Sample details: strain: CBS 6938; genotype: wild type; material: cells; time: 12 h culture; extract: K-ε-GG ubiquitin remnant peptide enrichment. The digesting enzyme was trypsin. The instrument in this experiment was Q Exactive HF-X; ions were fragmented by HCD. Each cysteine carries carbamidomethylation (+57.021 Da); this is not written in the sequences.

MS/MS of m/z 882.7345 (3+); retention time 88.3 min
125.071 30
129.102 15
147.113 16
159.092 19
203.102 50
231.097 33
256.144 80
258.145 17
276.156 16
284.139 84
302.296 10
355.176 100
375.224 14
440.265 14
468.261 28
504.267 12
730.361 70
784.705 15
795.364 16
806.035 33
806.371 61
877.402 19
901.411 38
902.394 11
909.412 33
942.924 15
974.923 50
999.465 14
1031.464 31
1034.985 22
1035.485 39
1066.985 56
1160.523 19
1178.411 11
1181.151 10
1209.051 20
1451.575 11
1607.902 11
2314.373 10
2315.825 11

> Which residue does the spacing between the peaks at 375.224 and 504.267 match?
Taking the difference yields 129.043, in agreement with glutamate (E), residue mass 129.043.

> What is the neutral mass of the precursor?
The expression (m/z − 1.00728) × 3 evaluates to 2645.182 Da.

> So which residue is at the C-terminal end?
Lysine, written K.

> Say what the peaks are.
- 147.113: y1+ +K
- 276.156: y2+ +E
- 375.224: y3+ +V
- 504.267: y4+ +E
- 730.361: y6+ +PE
- 795.364: y12++
- 974.923: y15++ +M[+15.9949]PD
- 1031.464: y16++ +I
- 1066.985: y17++ +A
- 806.035: y19+++ +PW
- 231.097: b2+ +TE
- 901.411: b14++
- 129.102: y1-H2O+
- 258.145: y2-H2O+
- 942.924: y15-CH4SO++
- 999.465: y16-CH4SO++
- 1034.985: y17-CH4SO++
- 203.102: a2+
- 355.176: int(PWA)
- 468.261: int(PWAI)
- 159.092: W immonium
- 806.371: y19+++ isotope
- 1035.485: y17-CH4SO++ isotope

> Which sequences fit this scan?
TEPWAIM[+15.9949]PDMFFYRDPEEVEK (0.95)